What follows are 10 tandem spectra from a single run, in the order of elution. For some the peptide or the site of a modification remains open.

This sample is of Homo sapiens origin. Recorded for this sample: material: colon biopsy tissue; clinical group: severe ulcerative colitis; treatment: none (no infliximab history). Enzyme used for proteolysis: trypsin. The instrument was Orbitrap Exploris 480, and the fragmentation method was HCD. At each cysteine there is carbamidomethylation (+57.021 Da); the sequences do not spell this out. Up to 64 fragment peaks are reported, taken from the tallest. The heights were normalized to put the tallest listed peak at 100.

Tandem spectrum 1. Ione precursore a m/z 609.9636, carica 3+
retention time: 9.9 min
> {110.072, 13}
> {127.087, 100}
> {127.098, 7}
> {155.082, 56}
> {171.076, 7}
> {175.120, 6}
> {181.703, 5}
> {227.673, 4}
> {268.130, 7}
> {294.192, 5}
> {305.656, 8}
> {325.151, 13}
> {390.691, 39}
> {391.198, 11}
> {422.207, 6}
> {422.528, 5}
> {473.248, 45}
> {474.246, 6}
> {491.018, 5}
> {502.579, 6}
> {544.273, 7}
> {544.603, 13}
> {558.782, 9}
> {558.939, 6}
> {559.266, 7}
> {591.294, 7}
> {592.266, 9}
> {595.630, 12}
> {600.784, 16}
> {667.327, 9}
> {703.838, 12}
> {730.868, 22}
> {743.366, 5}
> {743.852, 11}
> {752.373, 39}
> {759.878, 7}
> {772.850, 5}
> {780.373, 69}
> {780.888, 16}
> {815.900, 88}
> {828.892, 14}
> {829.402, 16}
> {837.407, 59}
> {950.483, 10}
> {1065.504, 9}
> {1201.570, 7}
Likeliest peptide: unidentified

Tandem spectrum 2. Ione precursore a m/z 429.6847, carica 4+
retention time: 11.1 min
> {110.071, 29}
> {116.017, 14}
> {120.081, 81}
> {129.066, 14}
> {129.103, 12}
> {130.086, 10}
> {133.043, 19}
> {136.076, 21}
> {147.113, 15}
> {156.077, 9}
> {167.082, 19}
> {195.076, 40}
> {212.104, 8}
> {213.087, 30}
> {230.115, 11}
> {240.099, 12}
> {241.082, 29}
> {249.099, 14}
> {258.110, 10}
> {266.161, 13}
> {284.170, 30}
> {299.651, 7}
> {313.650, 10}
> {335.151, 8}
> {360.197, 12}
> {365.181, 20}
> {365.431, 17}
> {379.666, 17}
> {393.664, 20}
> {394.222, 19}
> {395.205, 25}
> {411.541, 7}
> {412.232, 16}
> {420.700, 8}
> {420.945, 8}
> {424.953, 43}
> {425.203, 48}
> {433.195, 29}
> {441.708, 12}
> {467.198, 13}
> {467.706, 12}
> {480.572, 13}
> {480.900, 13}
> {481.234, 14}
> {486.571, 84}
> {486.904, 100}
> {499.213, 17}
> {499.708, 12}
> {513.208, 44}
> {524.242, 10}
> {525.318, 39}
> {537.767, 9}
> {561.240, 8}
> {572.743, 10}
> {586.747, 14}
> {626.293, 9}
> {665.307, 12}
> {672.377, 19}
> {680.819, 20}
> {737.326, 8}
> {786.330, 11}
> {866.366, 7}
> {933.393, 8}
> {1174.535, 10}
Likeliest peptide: unknown

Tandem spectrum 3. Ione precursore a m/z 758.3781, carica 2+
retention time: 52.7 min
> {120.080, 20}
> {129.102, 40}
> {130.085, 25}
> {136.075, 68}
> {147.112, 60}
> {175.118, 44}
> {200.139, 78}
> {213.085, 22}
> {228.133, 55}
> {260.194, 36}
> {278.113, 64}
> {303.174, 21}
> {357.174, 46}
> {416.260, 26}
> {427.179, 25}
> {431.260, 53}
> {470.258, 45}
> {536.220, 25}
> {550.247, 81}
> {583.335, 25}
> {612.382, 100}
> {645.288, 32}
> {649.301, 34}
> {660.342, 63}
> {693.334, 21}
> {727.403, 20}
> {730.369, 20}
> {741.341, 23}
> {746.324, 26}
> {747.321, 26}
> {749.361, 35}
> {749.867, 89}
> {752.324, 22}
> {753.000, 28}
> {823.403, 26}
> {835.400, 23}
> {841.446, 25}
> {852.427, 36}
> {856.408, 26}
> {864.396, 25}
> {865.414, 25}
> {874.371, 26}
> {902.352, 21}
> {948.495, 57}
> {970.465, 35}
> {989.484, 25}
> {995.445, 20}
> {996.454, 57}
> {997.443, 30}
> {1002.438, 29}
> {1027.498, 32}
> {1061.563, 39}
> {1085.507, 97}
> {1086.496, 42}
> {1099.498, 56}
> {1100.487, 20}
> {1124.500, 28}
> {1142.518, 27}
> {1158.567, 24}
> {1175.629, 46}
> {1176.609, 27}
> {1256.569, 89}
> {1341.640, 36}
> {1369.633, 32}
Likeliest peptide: unknown

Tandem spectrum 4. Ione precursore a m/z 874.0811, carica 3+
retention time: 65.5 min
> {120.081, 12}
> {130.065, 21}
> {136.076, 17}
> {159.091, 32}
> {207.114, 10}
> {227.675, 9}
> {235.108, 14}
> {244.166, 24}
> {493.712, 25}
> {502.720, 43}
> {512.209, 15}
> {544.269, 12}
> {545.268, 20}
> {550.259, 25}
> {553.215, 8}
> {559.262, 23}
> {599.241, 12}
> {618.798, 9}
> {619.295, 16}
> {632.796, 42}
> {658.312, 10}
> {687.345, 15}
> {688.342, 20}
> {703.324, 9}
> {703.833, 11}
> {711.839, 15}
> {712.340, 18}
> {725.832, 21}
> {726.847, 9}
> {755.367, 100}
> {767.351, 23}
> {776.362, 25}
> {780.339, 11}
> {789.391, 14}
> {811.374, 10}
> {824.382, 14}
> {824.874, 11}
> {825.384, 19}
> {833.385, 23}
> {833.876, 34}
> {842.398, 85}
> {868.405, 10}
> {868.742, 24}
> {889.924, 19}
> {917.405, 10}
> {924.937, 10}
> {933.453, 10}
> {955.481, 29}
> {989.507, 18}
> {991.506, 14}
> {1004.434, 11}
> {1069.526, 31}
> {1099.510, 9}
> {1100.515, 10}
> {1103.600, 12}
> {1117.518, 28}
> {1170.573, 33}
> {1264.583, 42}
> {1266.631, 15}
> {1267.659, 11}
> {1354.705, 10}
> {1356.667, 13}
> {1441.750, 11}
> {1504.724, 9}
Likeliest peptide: no reliable match

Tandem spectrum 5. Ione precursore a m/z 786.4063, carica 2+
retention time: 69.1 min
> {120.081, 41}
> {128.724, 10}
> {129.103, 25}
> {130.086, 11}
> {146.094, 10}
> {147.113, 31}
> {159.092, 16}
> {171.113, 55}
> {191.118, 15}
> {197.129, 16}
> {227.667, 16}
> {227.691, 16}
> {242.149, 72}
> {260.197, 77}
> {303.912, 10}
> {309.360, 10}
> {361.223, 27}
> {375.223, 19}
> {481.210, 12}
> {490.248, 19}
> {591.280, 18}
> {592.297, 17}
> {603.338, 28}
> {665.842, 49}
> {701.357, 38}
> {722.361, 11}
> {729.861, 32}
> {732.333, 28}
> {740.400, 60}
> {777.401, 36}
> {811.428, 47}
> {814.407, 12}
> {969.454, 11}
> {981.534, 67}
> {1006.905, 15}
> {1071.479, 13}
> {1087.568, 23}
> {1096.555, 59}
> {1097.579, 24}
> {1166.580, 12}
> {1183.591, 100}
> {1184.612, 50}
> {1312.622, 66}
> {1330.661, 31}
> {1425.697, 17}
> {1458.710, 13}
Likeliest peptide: none found

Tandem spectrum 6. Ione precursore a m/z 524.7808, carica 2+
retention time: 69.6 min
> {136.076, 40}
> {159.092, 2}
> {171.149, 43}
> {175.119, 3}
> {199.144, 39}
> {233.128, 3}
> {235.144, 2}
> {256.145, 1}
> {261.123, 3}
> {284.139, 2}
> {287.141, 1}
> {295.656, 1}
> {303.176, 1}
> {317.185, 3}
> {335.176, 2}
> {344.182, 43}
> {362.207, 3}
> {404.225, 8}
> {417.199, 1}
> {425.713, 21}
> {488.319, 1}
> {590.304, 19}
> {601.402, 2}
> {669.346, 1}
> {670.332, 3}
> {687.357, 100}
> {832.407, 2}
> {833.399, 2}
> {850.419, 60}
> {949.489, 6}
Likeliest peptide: unknown

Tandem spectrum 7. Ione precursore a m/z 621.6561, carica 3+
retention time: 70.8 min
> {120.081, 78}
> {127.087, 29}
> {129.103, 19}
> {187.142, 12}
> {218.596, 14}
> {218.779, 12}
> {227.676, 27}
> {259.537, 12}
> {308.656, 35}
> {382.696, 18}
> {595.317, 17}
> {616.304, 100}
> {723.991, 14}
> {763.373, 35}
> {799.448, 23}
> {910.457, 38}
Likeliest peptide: not identified

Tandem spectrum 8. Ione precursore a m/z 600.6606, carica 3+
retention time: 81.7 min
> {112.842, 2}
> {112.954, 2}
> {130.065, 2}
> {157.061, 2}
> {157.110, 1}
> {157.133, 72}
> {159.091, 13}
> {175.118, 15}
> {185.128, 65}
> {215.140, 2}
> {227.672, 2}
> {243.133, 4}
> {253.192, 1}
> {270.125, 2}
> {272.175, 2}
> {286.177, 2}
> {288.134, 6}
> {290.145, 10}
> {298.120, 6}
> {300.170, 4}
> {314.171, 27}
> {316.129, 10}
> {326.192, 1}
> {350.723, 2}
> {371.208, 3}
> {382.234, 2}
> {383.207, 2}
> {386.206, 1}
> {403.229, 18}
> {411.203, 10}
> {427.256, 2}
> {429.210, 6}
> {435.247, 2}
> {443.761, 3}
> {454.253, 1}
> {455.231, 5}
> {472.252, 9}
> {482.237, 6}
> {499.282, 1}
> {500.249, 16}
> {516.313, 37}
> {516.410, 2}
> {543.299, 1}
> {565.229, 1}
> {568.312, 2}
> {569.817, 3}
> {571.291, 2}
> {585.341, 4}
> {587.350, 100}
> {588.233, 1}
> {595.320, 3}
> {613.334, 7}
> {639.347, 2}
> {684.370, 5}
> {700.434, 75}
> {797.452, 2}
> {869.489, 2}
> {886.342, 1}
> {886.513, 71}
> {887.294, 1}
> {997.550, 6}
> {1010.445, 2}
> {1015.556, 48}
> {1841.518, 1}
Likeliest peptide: no confident match

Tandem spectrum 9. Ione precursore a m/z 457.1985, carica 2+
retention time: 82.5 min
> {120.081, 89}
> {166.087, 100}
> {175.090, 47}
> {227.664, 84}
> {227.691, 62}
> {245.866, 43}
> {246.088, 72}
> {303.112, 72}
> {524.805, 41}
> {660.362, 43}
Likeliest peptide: none found

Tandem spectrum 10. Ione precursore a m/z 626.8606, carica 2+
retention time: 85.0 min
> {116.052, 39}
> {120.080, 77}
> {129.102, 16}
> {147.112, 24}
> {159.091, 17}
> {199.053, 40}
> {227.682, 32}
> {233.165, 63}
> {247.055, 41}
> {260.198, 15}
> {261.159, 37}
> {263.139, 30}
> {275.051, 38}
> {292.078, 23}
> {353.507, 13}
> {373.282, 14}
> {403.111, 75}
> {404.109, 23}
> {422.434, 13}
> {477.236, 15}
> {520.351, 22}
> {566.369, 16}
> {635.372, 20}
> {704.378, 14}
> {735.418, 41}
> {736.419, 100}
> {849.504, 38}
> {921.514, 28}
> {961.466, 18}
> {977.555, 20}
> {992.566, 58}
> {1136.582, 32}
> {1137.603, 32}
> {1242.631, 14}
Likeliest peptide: not identified